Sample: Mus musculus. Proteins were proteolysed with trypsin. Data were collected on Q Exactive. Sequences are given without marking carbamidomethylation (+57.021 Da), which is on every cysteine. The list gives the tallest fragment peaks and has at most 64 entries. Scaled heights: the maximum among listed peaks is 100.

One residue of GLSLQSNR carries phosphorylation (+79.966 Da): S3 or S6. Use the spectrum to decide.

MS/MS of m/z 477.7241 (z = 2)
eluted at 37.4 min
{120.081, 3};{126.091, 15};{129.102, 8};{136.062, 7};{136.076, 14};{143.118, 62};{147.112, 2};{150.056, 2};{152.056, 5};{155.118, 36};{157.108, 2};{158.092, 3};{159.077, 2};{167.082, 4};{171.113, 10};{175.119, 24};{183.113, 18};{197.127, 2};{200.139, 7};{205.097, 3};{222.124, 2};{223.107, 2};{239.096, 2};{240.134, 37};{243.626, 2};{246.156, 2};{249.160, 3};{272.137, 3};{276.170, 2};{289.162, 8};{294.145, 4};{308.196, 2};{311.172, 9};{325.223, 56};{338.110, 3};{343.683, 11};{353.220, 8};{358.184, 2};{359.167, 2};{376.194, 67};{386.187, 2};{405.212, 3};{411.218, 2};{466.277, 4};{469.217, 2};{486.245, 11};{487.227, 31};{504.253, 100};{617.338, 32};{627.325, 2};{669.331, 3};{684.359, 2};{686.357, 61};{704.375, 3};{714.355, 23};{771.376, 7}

When tested against y3 at 376.194, y4 at 504.253 and y5 at 617.338, the placement at S3 holds and the placement at S6 does not. It sits on S3: GLS(ph)LQSNR.

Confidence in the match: 99%
Ion assignments: 143.118 -> a2, 157.108 -> y1-H2O, 158.092 -> y1-NH3, 171.113 -> b2, 175.119 -> y1, 240.134 -> b3-H3PO4, 243.626 -> y4-H2O++, 272.137 -> y2-NH3, 289.162 -> y2, 338.110 -> b3, 343.683 -> y6-H3PO4++, 353.220 -> b4-H3PO4, 358.184 -> y3-H2O, 359.167 -> y3-NH3, 376.194 -> y3, 486.245 -> y4-H2O, 487.227 -> y4-NH3, 504.253 -> y4, 617.338 -> y5, 686.357 -> y6-H3PO4